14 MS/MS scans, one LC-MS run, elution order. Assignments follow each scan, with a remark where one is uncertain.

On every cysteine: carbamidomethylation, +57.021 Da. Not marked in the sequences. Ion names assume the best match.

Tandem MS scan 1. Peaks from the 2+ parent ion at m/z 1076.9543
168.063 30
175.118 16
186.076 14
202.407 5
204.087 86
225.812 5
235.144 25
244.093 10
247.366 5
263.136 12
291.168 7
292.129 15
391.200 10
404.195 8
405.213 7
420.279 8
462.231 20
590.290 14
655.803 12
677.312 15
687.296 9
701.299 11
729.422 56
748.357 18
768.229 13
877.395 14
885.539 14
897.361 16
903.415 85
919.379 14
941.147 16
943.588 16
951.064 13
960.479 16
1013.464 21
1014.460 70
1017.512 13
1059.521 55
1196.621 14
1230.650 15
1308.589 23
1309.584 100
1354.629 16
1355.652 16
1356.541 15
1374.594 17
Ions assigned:
291.168	y3
405.213	y5
263.136	b2
391.200	b3
462.231	b4
877.395	b9
701.299	b14-NH3(2+)
235.144	a2
Best match: VYQAGGM(+15.99)PGGM(+15.99)HEASDAGGGSGK - very likely
Error: -0.4 ppm
From protein: Heat shock protein 70 (A0A5K4F1Y0)

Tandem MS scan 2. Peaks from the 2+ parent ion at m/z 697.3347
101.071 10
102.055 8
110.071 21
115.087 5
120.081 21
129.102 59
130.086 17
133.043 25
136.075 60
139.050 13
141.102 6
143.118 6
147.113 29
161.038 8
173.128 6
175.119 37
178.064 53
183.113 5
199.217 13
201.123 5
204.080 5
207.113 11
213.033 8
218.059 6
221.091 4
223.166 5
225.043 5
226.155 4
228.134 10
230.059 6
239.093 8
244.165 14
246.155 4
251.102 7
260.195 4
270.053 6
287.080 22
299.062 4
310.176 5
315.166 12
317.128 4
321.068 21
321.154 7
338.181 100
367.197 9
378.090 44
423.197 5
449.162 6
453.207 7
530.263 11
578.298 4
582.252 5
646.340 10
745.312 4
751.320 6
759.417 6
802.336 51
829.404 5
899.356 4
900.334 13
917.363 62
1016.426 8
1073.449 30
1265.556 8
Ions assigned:
147.113	y1
310.176	y2
367.197	y3
530.263	y4
829.404	y7
1265.556	y11
315.166	b3
751.320	b7
129.102	y1-H2O
130.086	y1-NH3
102.055	immonium E
136.075	immonium Y
Best match: KGESYGEIYGYK - near certain
Error: -0.9 ppm
From protein: Synapse formation protein (G4VSB8)

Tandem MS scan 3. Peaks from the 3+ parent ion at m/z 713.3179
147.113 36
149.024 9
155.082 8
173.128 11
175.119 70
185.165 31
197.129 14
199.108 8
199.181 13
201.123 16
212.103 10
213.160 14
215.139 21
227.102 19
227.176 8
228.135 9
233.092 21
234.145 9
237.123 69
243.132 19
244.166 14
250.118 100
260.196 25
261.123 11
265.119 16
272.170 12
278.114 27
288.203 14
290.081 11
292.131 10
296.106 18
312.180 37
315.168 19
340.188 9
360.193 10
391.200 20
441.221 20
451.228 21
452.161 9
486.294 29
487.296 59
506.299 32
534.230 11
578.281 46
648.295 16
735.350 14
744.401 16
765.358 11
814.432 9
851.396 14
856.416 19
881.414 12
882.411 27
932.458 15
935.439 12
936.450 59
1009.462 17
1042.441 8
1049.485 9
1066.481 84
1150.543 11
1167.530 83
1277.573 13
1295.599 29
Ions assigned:
175.119	y1
312.180	y2
441.221	y3
578.281	y4
851.396	y6
1009.462	y8
1066.481	y9
1167.530	y10
1295.599	y11
648.295	y11(2+)
278.114	b2
391.200	b3
1277.573	y11-H2O
250.118	a2
452.161	int. CYQ
Best match: NYIECYQTGGTCIHEHR - very likely
Error: +10.0 ppm
From protein: Translation initiation factor eIF2B subunit gamma (A0A3Q0KV47)

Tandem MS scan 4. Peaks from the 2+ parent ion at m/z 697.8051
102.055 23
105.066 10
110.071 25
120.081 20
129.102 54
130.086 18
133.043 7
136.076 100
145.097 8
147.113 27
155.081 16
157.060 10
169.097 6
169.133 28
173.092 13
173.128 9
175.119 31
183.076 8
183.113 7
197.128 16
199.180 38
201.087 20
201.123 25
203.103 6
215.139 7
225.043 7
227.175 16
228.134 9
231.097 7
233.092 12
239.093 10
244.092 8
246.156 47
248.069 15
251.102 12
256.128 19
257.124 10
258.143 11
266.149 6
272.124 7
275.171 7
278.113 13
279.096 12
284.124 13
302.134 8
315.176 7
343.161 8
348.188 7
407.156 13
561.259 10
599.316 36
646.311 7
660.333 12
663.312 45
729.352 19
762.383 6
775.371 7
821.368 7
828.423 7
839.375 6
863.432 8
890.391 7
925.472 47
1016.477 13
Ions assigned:
175.119	y1
231.097	b2
203.103	a2
102.055	immonium E
133.043	immonium C(cam)
Best match: TEDCIVNCVER - toss-up

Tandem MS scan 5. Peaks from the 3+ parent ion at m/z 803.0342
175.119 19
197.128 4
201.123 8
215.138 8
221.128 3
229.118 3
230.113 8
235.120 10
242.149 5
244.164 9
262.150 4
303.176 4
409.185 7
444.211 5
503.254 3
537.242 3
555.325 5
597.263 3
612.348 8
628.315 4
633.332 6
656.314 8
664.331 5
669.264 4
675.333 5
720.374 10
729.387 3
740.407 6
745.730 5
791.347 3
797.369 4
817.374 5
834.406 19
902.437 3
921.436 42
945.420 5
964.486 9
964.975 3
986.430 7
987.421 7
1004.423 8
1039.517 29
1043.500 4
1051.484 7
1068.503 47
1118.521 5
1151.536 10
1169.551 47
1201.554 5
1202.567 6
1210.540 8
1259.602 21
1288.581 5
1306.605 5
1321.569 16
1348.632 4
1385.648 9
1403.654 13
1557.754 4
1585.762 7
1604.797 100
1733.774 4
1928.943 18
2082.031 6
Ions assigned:
175.119	y1
262.150	y2
633.332	y6
834.406	y8
921.436	y9
1068.503	y10
1169.551	y11
1306.605	y12
1403.654	y13
656.314	b6
1004.423	b9
817.374	y8-NH3
1051.484	y10-NH3
1151.536	y11-H2O
1385.648	y13-H2O
1733.774	y16-H2O
1321.569	b12-H2O
628.315	a6
201.123	int. LS
235.120	int. PH
Best match: FGLSNHCTSPHTFSNSSGINSR - near certain
Error: +1.5 ppm

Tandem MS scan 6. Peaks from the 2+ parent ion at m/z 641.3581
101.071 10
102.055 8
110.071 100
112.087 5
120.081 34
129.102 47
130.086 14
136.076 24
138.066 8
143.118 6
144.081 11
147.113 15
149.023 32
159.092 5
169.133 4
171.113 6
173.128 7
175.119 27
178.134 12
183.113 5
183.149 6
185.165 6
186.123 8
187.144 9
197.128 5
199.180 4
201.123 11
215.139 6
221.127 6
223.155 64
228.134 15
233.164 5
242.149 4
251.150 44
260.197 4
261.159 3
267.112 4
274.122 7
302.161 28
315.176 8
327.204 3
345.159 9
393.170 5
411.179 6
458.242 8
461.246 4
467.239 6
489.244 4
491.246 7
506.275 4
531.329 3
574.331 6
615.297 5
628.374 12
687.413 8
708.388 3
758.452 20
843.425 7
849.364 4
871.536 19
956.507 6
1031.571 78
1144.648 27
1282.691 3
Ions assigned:
175.119	y1
461.246	y4
574.331	y5
687.413	y6
758.452	y7
871.536	y8
1031.571	y9
1144.648	y10
251.150	b2
411.179	b3
708.388	b6
315.176	y3-H2O
393.170	b3-H2O
223.155	a2
242.149	int. LQ
274.122	int. LC
345.159	int. CIA
458.242	int. LCIA
101.071	immonium Q
110.071	immonium H
112.087	immonium R-NH3
Best match: HLCIALLQASR - near certain
Error: -0.5 ppm
From protein: Annexin (G4VI62)

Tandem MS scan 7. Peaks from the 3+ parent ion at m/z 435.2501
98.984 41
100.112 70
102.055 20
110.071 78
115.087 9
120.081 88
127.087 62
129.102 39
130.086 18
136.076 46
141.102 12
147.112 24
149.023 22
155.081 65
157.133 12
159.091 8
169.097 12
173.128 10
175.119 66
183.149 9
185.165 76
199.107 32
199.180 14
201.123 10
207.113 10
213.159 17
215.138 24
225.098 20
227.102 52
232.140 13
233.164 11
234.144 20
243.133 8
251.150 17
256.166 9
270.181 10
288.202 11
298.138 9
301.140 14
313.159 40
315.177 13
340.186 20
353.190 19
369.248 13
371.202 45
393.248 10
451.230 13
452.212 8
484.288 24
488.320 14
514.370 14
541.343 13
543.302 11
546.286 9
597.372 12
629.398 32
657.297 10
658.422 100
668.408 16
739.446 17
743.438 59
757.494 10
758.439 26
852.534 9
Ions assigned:
147.112	y1
234.144	y2
371.202	y3
484.288	y4
597.372	y5
668.408	y6
739.446	y7
852.534	y8
155.081	b2
452.212	b5
129.102	y1-H2O
130.086	y1-NH3
353.190	y3-H2O
127.087	a2
256.166	int. LAA
298.138	int. APE
340.186	int. PEL
369.248	int. LAAL
102.055	immonium E
110.071	immonium H
Best match: GPAPELAALIHSK - near certain
Error: -0.9 ppm

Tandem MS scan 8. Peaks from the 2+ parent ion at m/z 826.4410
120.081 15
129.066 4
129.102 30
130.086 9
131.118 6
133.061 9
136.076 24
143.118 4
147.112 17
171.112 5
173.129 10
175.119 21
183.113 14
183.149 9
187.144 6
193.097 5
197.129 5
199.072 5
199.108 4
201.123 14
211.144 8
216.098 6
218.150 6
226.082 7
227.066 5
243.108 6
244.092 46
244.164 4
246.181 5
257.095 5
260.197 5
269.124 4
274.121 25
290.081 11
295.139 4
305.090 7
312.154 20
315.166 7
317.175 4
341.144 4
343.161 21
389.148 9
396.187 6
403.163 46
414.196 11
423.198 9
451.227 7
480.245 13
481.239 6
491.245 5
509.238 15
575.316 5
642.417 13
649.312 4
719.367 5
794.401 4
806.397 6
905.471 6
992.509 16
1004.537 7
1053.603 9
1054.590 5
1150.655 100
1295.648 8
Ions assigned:
147.112	y1
246.181	y2
642.417	y6
1150.655	y11
274.121	b2
403.163	b3
129.102	y1-H2O
130.086	y1-NH3
341.144	int. PEN
389.148	int. CEV
509.238	int. PPENA
Best match: ICEVPPENAPLSVVK - near certain
Error: +1.4 ppm
From protein: Pyruvate kinase (A0A5K4EZZ9)

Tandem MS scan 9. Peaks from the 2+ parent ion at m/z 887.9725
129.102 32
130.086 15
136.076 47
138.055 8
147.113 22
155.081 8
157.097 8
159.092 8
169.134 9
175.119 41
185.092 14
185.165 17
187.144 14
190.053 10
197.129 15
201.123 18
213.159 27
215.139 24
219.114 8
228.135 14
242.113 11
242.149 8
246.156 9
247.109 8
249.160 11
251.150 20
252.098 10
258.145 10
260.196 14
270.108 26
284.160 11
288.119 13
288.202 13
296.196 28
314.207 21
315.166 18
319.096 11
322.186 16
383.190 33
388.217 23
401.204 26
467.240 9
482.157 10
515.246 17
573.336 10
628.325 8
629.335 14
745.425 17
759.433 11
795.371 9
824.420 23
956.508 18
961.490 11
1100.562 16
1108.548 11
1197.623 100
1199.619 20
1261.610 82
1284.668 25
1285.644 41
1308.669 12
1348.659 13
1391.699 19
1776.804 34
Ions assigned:
175.119	y1
246.156	y2
745.425	y7
1261.610	y12
1348.659	y13
213.159	b2
314.207	b3
1100.562	y11-CH4SO
1197.623	y12-CH4SO
296.196	b3-H2O
185.165	a2
242.113	int. SPG
258.145	int. ASV
Best match: VLTISPGSQM(+15.99)ASVELAR - very likely
Error: +0.5 ppm

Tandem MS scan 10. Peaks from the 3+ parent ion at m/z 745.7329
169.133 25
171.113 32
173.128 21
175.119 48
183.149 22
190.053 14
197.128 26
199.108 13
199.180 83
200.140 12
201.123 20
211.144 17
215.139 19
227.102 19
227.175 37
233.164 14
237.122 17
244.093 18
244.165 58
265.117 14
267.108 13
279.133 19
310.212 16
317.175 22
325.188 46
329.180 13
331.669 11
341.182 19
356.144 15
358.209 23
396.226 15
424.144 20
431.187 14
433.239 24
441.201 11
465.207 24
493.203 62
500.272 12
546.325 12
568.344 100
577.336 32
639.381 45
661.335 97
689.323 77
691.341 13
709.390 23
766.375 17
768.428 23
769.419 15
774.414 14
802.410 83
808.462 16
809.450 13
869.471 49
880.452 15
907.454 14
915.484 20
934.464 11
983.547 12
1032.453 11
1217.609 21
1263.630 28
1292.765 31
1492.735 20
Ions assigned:
175.119	y1
880.452	y7
358.209	y3-NH3
802.410	y14-H2O(2+)
Best match: RVAADTTLQQATVNVEYISR - toss-up

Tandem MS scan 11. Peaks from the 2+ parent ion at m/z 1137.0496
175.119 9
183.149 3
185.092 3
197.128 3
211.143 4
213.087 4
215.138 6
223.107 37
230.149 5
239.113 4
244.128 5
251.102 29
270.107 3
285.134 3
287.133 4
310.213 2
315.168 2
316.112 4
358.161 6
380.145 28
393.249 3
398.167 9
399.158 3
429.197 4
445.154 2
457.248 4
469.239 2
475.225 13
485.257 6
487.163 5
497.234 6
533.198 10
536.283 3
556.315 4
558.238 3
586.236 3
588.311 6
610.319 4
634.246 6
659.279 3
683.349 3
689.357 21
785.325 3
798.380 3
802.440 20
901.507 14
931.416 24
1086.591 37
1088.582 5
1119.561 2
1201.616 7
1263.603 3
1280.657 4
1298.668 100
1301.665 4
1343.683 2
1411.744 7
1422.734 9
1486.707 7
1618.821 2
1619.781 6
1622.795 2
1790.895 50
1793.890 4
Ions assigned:
533.198	y4
634.246	y5
931.416	y8
1486.707	y13
358.161	b3
429.197	b4
558.238	b5
659.279	b6
1422.734	b13-NH3
215.138	a2
Best match: LEDAETKPIVM(+15.99)VPSITHFDD - very likely
Error: -3.8 ppm
From protein: Pyruvate kinase (A0A3Q0KH21)

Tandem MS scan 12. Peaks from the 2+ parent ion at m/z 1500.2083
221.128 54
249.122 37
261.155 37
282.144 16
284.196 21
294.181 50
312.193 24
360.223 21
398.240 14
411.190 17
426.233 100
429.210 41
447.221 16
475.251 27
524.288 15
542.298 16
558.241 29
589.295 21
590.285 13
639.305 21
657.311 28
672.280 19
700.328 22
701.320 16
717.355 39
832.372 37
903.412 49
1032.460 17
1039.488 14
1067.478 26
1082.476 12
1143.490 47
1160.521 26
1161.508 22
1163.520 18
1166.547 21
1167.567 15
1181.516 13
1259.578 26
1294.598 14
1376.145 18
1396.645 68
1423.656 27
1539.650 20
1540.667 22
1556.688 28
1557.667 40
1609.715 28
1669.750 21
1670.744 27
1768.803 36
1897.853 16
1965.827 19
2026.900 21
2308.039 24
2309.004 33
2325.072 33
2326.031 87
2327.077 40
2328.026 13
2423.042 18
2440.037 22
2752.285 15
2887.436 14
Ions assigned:
261.155	y2
360.223	y3
475.251	y4
589.295	y5
717.355	y6
832.372	y7
903.412	y8
1032.460	y9
1160.521	y10
1259.578	y11
1396.645	y12
1556.688	y13
1669.750	y14
1768.803	y15
1897.853	y16
2026.900	y17
2326.031	y20
1163.520	y20(2+)
1376.145	y24(2+)
249.122	b2
447.221	b4
700.328	y6-NH3
1143.490	y10-NH3
1539.650	y13-NH3
2308.039	y20-H2O
2309.004	y20-NH3
2423.042	y21-NH3
429.210	b4-H2O
542.298	b5-H2O
221.128	a2
294.181	int. PTI-H2O
312.193	int. PTI
426.233	int. PTIN
558.241	int. PTTEE
1540.667	y13-NH3+i
1670.744	y14+i
Best match: TFPTINPTTEEVICHVQEADQNDVNK - near certain
Error: +1.4 ppm
From protein: Aldehyde dehydrogenase,putative (G4LWI3)

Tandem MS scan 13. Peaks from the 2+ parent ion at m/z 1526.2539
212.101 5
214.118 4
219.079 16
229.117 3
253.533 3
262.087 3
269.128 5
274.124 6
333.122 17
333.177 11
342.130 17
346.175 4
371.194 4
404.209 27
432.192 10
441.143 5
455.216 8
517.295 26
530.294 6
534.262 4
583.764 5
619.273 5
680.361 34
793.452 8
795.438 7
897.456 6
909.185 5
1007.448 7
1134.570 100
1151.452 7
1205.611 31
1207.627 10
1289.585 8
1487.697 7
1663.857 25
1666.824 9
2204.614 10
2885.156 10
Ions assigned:
333.177	y3
404.209	y4
517.295	y5
680.361	y6
793.452	y7
1134.570	y10
1205.611	y11
1663.857	y15
219.079	b2
333.122	b3
432.192	b4
214.118	int. NV
229.117	int. DI
262.087	int. M(+15.99)N
342.130	int. PED
346.175	int. TPF
371.194	int. LAGE
455.216	int. PEDI
530.294	int. PFTLA
Best match: AM(+15.99)NVLNNNETLGTPFTLAPEDIYLAGEK - very likely
Error: +0.8 ppm

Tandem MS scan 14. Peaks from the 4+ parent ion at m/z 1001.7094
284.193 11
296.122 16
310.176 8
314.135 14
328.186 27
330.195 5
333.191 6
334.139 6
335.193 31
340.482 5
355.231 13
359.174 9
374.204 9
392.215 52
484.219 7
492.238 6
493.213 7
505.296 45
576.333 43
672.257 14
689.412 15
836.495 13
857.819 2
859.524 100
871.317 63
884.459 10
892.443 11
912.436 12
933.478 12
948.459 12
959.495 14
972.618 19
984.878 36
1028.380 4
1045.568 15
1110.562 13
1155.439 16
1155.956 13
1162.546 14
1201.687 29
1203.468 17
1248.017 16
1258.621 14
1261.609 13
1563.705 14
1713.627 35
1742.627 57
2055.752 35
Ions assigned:
335.193	y3
392.215	y4
505.296	y5
576.333	y6
689.412	y7
859.524	y9
972.618	y10
1203.468	b10
871.317	b15(2+)
1155.439	b21(2+)
374.204	y4-H2O
672.257	b12-H2O(2+)
296.122	int. PES-H2O
314.135	int. PES
334.139	int. AFD
355.231	int. GLLA
Best match: HTDSYSCHQSSAYGCPESPSALAFDEFLGLLAIGTSK - very likely
Error: +1.1 ppm
From protein: LLGL domain-containing protein (A0A5K4FD99)

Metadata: The biological material was derived from Schistosoma mansoni. The proteins were cleaved with trypsin.